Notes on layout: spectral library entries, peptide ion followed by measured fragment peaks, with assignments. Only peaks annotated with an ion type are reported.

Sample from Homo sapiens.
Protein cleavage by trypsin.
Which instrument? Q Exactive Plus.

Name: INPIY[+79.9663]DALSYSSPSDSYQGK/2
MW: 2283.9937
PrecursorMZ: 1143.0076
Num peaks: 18
129.102 12 y1-H2O+
204.133 14 y2+
228.133 40 b2+
315.162 14 y3-NH3+
325.186 15 b3+
332.191 12 y3+
454.175 77 internal PIY[+79.9663]
569.199 68 internal PIY[+79.9663]D
582.290 47 y5+
640.237 73 internal PIY[+79.9663]DA
697.319 14 y6+
753.321 24 internal PIY[+79.9663]DAL
881.400 87 y8+
968.428 62 y9+
1055.454 77 y10+
1218.521 41 y11+
1305.552 100 y12+
1418.642 25 y13+
Posterior probability: 99%

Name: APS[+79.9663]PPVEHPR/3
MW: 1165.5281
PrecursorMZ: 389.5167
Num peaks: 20
141.102 10 a2+
169.099 18 b2+
175.118 21 y1+
197.128 3 internal PV
205.119 5 y3++
238.118 2 b3-H3PO4+
255.145 4 y2-NH3+
260.636 2 y4-H2O++
265.057 11 internal PS[+79.9663]
272.171 53 y2+
336.091 3 b3+
365.838 23 y9+++
367.701 46 y6++
409.229 41 y3+
416.227 57 y7++
423.223 4 internal PPVE
450.738 28 y8-H3PO4++
538.276 32 y4+
637.339 28 y5+
734.394 100 y6+
Posterior probability: 99%

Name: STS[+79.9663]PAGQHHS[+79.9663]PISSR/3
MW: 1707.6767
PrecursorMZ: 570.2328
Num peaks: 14
161.092 16 a2+
171.076 13 b2-H2O+
175.119 12 y1+
189.087 20 b2+
280.163 25 y5++
451.873 27 y12+++
500.723 23 y8++
544.273 70 y10-H3PO4++
559.320 96 y5+
579.794 47 y11-H3PO4++
593.262 67 y10++
628.321 100 y12-H3PO4++
677.305 40 y12++
711.815 21 y13-H3PO4++
Posterior probability: 98%

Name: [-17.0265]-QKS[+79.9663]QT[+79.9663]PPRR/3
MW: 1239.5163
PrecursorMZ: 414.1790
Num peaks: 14
155.081 4 b3-H3PO4++
157.108 3 y1-H2O+
175.119 36 y1+
214.640 4 y3++
222.124 6 b2-H2O+
240.132 23 b2+
254.652 7 y4-NH3++
263.166 100 y4++
304.685 17 y5-H3PO4++
309.155 6 b3-H3PO4+
381.521 18 precursor-H3PO4+++
428.274 6 y3+
452.215 8 y7-H3PO4++
525.328 5 y4+
Posterior probability: 99%

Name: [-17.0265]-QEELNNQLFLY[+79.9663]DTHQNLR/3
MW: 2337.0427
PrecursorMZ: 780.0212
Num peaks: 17
120.081 60 immonium F
175.119 33 y1+
241.081 48 b2+
352.114 14 b3-H2O+
357.153 12 internal NNQ
370.124 39 b3+
402.245 10 y3+
530.302 36 y4+
563.734 54 y8++
620.278 100 y9++
667.363 28 y5+
693.814 80 y10++
750.354 39 y11++
883.441 41 y7+
1126.459 45 y8+
1239.550 40 y9+
1386.620 46 y10+
Posterior probability: 99%